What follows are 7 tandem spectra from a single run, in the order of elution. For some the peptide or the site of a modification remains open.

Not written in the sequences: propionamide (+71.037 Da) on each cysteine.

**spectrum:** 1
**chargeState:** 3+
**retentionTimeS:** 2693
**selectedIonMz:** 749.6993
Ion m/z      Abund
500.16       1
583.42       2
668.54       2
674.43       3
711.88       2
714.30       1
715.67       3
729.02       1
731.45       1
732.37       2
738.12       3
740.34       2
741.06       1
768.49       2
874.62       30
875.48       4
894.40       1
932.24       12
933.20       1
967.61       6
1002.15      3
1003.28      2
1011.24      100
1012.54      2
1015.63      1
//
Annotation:
874.62: y16^2
932.24: y17^2 +D
967.61: y18^2 +A
1011.24: y19^2 +S
674.43: y19^3
1002.15: y19-H2O^2
Proposed sequence: LISADPN(deam)GANKSSEECVEIAK (confidence 0.70) / LISADPNGAN(deam)KSSEECVEIAK (confidence 0.15) / anything else (confidence 0.15)
Protein: Acetyl-CoA synthase subunit delta (CPZ25_018690, A0A4P9CEB2)

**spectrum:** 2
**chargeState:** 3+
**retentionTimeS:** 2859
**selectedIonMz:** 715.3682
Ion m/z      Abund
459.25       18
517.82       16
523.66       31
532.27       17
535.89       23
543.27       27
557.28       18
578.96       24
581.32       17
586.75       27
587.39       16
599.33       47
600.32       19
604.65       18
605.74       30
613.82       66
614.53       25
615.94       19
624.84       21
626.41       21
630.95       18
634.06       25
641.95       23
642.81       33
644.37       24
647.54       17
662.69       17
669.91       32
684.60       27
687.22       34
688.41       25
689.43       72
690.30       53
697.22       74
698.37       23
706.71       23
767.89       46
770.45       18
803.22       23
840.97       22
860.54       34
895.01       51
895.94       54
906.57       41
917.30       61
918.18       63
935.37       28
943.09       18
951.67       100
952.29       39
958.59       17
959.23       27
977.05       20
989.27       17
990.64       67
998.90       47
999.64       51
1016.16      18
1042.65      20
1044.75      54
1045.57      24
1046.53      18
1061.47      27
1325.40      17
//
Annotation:
689.43: y6
860.54: y8 +GN
917.30: y9 +G
459.25: y9^2
523.66: y11^2 +GA
687.22: y15^2
895.01: y19^2
951.67: y20^2 +I
770.45: b7
613.82: b13^2
642.81: b14^2 +G
840.97: b18^2
906.57: b19^2 +M
935.37: b20^2 +G
998.90: b21^2 +Q
Proposed sequence: LQIGEKTTGGLGAGGNPEMGQK as its M+1 isotope (confidence 0.90)
Elemental formula: C89H151N27O32S | Protein: Cell division protein FtsZ (ftsZ, A0A2A5T9U2)

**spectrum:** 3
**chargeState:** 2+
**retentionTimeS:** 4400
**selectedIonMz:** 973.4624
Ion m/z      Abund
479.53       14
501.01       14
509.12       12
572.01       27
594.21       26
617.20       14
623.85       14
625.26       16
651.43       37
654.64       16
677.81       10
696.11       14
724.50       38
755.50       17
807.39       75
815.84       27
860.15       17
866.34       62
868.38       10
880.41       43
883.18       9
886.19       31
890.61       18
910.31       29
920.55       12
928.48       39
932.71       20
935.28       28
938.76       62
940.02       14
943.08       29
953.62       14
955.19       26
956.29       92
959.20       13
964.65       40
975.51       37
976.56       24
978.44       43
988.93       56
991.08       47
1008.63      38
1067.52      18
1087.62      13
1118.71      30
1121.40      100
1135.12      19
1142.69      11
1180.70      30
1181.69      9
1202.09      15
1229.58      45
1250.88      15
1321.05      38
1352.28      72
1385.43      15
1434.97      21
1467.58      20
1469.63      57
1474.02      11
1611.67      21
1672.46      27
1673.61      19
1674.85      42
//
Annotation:
479.53: y5
594.21: y6 +D
651.43: y7 +G
880.41: y9 +NN(deam)
1008.63: y10 +Q
1121.40: y11 +I
1434.97: y14 +IAE
866.34: y17^2 +PEA
625.26: b6
938.76: b9 +AEI
1180.70: b11 +QN
1467.58: b14 +N(deam)GD
1611.67: b16 +GS
807.39: b8-H2O
920.55: b9-H2O
964.65: precursor-H2O^2
1181.69: b11 isotope
Proposed sequence: LTPEAIAEIQNN(deam)GDGSMGK (confidence 0.80) / LTPEAIAEIQN(deam)NGDGSMGK (confidence 0.10)
Protein: Uncharacterized protein (CPZ25_018520, A0A4P9CER1)

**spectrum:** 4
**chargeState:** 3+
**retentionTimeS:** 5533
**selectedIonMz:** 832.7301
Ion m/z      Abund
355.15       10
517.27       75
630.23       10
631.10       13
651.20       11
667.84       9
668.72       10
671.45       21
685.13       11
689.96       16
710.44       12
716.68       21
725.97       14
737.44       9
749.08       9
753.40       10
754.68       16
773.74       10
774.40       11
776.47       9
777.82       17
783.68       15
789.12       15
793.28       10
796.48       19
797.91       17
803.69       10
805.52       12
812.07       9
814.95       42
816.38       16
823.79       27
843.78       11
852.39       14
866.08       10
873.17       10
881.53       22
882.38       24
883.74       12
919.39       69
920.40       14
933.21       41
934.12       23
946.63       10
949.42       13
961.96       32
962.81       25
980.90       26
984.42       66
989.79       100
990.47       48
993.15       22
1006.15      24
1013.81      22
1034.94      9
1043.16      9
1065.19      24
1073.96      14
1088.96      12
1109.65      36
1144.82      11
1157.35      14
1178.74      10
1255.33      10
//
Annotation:
517.27: y5
630.23: y6 +I
949.42: y9 +DGF
667.84: y13^2
716.68: y14^2 +P
852.39: y17^2 +AEA
793.28: b8
933.21: b19^2
989.79: b20^2 +I
1073.96: b22^2 +PA
1109.65: b23^2 +A
816.38: y16^2 or y8-H2O
Proposed sequence: TPAAPEPEAEAPQGAEDGFIPAAMK as its M+1 isotope (confidence 0.85) / anything else (confidence 0.15)
Elemental formula: C109H167N27O38S | Protein: FAD-binding protein (CPZ25_014275, A0A4P9CA20)

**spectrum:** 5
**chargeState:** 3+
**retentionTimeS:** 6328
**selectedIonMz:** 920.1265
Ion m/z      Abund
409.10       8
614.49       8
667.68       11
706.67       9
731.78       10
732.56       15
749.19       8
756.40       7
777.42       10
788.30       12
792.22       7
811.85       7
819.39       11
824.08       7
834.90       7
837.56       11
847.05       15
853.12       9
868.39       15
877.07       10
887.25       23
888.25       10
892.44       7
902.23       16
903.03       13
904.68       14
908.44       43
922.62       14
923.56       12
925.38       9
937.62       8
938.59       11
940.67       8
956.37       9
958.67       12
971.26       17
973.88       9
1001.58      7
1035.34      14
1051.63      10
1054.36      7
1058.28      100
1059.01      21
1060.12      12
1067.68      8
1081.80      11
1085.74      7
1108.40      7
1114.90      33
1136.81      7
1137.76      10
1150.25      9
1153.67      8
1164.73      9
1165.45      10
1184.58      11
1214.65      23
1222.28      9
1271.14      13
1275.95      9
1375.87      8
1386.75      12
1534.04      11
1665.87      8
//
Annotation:
409.10: y3 +AYR
938.59: y7
1051.63: y8 +L
1164.73: y9 +I
1058.28: y18^2
1114.90: y19^2 +L
1222.28: y21^2 +NT
868.39: b8
1035.34: b19^2
614.49: a6
777.42: y20^3 or b21-H2O^3
853.12: y22^3 or b16^2
1165.45: y20^2 or b21-H2O^2
Proposed sequence: EALNTLPEHSAMNAIILNHYDAYR as its M+2 isotope (confidence 0.60) / EALNTLPEHSAMN(deam)AIILNHYDAYR as its M+1 isotope (confidence 0.30)
Protein: Phospholipase C/D domain-containing protein (CPZ25_012390, A0A4V1GM53)

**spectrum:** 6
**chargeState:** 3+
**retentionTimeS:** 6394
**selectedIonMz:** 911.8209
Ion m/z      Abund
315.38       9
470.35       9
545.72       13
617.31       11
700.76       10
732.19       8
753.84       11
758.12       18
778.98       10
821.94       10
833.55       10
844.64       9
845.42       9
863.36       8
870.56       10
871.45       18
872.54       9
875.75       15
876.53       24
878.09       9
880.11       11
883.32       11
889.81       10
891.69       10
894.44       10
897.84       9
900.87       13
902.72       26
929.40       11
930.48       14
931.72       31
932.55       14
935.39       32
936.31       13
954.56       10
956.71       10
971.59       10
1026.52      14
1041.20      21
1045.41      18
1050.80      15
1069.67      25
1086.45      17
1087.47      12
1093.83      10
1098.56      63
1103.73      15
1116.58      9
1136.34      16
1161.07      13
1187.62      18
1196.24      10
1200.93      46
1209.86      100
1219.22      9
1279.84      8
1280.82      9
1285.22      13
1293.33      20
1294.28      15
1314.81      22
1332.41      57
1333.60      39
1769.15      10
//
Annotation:
315.38: y3 +PAK
870.56: y9
1098.56: y11 +DL
700.76: y13^2 +CK
935.39: y17^2
863.36: b8
1332.41: b12
753.84: b13^2 +C
545.72: b14^3 +K
875.75: b15^2 +D
931.72: b16^2 +L
1045.41: b18^2 +LN
1209.86: b22^2
617.31: b6-H2O
1333.60: b12 isotope
Proposed sequence: EALSYAIDREAICKDLLNGTAVPAK as its M+1 isotope (confidence 0.85) / anything else (confidence 0.15)
Elemental formula: C119H198N32O39S | Protein: ABC transporter substrate-binding protein (CPZ25_008150, A0A4P9C9G0)

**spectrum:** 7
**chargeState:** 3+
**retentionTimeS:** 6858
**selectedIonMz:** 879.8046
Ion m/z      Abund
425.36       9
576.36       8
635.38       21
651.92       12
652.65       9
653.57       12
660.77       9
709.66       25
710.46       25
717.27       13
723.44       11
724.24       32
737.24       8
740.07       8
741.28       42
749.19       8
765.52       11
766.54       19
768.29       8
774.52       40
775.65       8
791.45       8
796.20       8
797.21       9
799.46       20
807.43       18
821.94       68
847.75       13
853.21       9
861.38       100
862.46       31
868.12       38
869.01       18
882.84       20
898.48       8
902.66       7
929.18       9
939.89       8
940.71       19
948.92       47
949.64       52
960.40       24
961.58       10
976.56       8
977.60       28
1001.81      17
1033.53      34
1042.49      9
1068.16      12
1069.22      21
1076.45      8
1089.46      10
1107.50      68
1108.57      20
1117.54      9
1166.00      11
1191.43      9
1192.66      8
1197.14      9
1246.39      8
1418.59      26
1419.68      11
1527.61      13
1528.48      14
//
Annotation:
635.38: y6
977.60: y9 +N(deam)NL
1191.43: y11 +TL
737.24: y14^2 +PAL
948.92: y18^2
741.28: b8
724.24: b15^2
774.52: b16^2 +T
1089.46: b21^2
960.40: y9-NH3
939.89: y18-H2O^2
723.44: b8-H2O
765.52: b16-H2O^2
821.94: b17-H2O^2
1117.54: b22^2 or y22-H2O^2
1246.39: b25^2 or y25-H2O^2
961.58: y9-NH3 isotope
Proposed sequence: QSAVNAGIPVEVPALTLN(deam)NLCGSGLK (confidence 0.80) / QSAVNAGIPVEVPALTLNN(deam)LCGSGLK (confidence 0.10) / anything else (confidence 0.10)
Protein: Acetyl-CoA acetyltransferase (CPZ25_015195, A0A4V1GMA6)

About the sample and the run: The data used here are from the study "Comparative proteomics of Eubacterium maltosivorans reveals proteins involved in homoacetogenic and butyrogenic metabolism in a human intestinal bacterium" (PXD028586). The biological source of the sample is Eubacterium maltosivorans. The sample: material: cells; time: late exponential phase. The proteins had been digested by trypsin. Acquisition details: instrument LTQ Orbitrap, fragmentation CID. Low-resolution MS/MS; allow 0.5 m/z on fragment masses.